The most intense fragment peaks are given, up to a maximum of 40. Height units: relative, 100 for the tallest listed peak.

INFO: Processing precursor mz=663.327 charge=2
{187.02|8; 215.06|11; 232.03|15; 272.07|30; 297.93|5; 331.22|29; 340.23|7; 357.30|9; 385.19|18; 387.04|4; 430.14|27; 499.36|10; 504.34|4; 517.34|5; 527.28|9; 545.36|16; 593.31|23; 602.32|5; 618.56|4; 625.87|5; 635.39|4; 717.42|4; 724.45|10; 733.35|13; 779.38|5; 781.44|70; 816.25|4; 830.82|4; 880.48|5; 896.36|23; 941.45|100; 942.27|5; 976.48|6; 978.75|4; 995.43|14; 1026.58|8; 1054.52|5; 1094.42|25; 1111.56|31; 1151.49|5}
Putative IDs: {"DVGLC[+57.0215]GMYVVGR": 0.99}
Share of listed intensity explained: 86%; Organism: Leishmania donovani; Precursor neutral mass: 1324.639 Da
Marked peaks:
{187.02|8 a2; 215.06|11 b2; 232.03|15 y2; 272.07|30 b3; 297.93|5 ?; 331.22|29 y3; 340.23|7 ?; 357.30|9 a4; 385.19|18 b4; 387.04|4 ?; 430.14|27 y4; 499.36|10 ?; 504.34|4 ?; 517.34|5 a5; 527.28|9 b5-18; 545.36|16 b5; 593.31|23 y5; 602.32|5 b6; 618.56|4 ?; 625.87|5 ?; 635.39|4 ?; 717.42|4 ?; 724.45|10 y6; 733.35|13 b7; 779.38|5 ?; 781.44|70 y7; 816.25|4 ?; 830.82|4 ?; 880.48|5 ?; 896.36|23 b8; 941.45|100 y8; 942.27|5 y8 13C; 976.48|6 ?; 978.75|4 ?; 995.43|14 b9; 1026.58|8 ?; 1054.52|5 y9; 1094.42|25 b10; 1111.56|31 y10; 1151.49|5 b11}

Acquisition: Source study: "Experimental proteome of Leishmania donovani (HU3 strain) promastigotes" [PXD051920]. Sample source (organism): Leishmania donovani. Deep proteome profiling of Leishmania donovani HU3 promastigotes used for proteogenomic re-annotation of the genome, including new protein-coding genes, N-terminal extensions and post-translational modifications. A single cultured sample was digested by different procedures (S-Trap or in-gel, trypsin or chymotrypsin) and analysed by LC-MS/MS; there are no experimental groups. Mid-log promastigotes lysed in SDS/urea buffer; S-Trap trypsin digestion or short-run SDS-PAGE in-gel digestion with trypsin or chymotrypsin; C18 desalting; nanoLC (180 min gradient, C18) on LTQ-Orbitrap Velos Pro, top-20 DDA with dynamic exclusion. Sample conditions: strain: HU3; material: promastigote cells; time: mid-logarithmic growth phase; medium: RPMI with 10% fetal bovine serum and hemin. The protein sample was treated with trypsin for digestion. Note that the instrument was LTQ Orbitrap Velos. Expect fragment mass errors of up to 0.5 m/z.